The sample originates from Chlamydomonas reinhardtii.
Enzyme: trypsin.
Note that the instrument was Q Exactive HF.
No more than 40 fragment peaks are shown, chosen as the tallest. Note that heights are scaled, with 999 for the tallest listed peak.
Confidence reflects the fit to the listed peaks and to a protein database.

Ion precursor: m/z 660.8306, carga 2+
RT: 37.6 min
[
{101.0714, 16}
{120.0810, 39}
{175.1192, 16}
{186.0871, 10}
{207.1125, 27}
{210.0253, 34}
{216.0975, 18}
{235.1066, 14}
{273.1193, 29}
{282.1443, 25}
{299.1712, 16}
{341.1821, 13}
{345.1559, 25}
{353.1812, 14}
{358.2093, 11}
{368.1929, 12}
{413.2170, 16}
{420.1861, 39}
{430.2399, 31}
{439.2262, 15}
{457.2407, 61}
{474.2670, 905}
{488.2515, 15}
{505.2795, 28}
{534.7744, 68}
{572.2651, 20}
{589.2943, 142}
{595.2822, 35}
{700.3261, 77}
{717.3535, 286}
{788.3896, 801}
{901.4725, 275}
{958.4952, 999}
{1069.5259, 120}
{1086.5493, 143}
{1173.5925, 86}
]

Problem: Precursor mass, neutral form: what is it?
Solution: Result 1319.647 Da; calc: (m/z − 1.00728) × 2.

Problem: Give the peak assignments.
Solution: 175.1192 is y1+ +R, 474.2670 is y4+ +PTT, 589.2943 is y5+ +D, 717.3535 is y6+ +Q, 788.3896 is y7+ +A, 901.4725 is y8+ +L, 958.4952 is y9+ +G, 1086.5493 is y10+ +Q, 1173.5925 is y11+ +S, 235.1066 is b2+ +FS, 420.1861 is b4+ +QG, 457.2407 is y4-NH3+, 572.2651 is y5-NH3+, 700.3261 is y6-NH3+, 1069.5259 is y10-NH3+, 534.7744 is y10-H2O++, 345.1559 is b3-H2O+, 207.1125 is a2+, 186.0871 is internal QG, 216.0975 is internal SQ, 273.1193 is internal SQG, 299.1712 is internal QGL, 101.0714 is immonium Q, 120.0810 is immonium F

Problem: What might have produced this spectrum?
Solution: FSQGLAQDPTTR
Reliability: 99%

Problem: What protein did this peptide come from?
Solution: Photosystem I P700 chlorophyll a apoprotein A2 (psaB, P09144), residues 9 to 20.

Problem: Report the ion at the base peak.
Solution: The m/z 958.4952 peak is y9+, meaning the last 9 residues (GLAQDPTTR), charge 1+.

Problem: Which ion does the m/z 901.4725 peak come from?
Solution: m/z 901.4725 represents y8+, namely the last 8 residues (LAQDPTTR), charge 1+.